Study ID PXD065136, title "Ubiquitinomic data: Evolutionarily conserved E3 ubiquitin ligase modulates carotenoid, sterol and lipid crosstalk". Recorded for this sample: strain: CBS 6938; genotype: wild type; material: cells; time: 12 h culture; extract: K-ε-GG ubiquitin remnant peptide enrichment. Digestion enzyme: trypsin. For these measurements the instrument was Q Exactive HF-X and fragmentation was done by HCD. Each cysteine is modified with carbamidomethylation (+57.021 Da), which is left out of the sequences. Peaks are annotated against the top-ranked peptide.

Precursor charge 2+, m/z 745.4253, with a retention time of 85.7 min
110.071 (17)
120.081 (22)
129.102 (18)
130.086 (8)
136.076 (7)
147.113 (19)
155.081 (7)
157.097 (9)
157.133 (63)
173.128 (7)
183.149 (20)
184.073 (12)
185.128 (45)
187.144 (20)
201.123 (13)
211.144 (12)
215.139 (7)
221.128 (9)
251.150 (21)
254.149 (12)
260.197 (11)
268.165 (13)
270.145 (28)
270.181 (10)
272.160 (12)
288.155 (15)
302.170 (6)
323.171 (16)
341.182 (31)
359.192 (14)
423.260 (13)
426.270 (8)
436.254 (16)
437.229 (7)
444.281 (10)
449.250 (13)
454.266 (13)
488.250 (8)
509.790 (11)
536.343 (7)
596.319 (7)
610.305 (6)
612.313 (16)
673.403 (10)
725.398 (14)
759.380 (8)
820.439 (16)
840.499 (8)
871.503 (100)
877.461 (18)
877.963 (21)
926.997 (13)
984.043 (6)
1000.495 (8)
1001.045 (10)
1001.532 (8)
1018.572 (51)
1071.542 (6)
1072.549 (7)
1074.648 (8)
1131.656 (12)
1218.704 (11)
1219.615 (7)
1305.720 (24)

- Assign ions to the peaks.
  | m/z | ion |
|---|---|
| 147.113 | y1 |
| 260.197 | y2 |
| 423.260 | y3 |
| 536.343 | y4 |
| 673.403 | y5 |
| 871.503 | y7 |
| 436.254 | y7++ |
| 1018.572 | y8 |
| 509.790 | y8++ |
| 1131.656 | y9 |
| 1305.720 | y11 |
| 185.128 | b2 |
| 272.160 | b3 |
| 359.192 | b4 |
| 129.102 | y1-H2O |
| 130.086 | y1-NH3 |
| 254.149 | b3-H2O |
| 341.182 | b4-H2O |
| 454.266 | b5-H2O |
| 157.133 | a2 |
| 173.128 | int(LS-CO) |
| 201.123 | int(LS) |
| 251.150 | int(HL) |
| 270.145 | int(LSS-H2O) |
| 288.155 | int(LSS) |
| 449.250 | int(PTHL) |
| 612.313 | int(PTHLY) |
| 725.398 | int(PTHLYL) |
| 110.071 | immonium H |
| 120.081 | immonium F |
| 136.076 | immonium Y |

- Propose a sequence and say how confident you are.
  ALSSLFPTHLYLK
Estimated probability: 0.99

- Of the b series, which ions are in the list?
  b2, b3 and b4.

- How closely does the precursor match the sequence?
  Error in ppm: +1.3 (calculated m/z 745.4243).

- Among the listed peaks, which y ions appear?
  y1, y2, y3, y4, y5, y7, y8, y9 and y11.